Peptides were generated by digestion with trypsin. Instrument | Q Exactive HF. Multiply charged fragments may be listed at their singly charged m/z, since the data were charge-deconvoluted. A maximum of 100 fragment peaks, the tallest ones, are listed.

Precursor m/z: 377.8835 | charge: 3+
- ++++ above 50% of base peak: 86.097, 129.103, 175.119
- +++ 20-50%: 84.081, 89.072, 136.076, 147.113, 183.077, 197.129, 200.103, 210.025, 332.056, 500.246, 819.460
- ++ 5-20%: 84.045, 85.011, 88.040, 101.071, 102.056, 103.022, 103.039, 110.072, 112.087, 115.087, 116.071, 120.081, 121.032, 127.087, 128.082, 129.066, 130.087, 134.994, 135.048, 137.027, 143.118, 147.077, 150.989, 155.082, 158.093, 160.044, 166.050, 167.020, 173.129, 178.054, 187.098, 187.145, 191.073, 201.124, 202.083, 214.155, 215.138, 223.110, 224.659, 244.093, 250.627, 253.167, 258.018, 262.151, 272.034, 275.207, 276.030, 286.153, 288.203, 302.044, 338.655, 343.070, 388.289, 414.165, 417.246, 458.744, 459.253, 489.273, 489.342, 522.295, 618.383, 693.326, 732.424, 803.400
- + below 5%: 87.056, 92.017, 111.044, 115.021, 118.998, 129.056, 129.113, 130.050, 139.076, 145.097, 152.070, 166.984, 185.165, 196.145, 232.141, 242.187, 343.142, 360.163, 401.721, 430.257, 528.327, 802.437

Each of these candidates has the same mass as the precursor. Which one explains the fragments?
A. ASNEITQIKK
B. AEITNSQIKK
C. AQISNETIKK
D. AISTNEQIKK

Select C (AQISNETIKK). Ion matches (b and y): 3 for A, 3 for B, 8 for C and 3 for D.

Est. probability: 0.99
Marked peaks: 147.113 [y(1)]; 275.207 [y(2)]; 388.289 [y(3)]; 489.342 [y(4)]; 618.383 [y(5)]; 732.424 [y(6)]; 819.460 [y(7)]; 200.103 [b(2)]; 129.103 [y(1)-H2O]; 130.087 [y(1)-NH3]; 802.437 [y(7)-NH3]; 401.721 [y(7)-NH3^2+]; 522.295 [y(9)-NH3^2+]; 183.077 [b(2)-NH3]; 84.045 [imm E-H2O]; 84.081 [imm K-NH3]; 86.097 [imm L/I]; 87.056 [imm N]; 101.071 [imm Q]; 102.056 [imm E]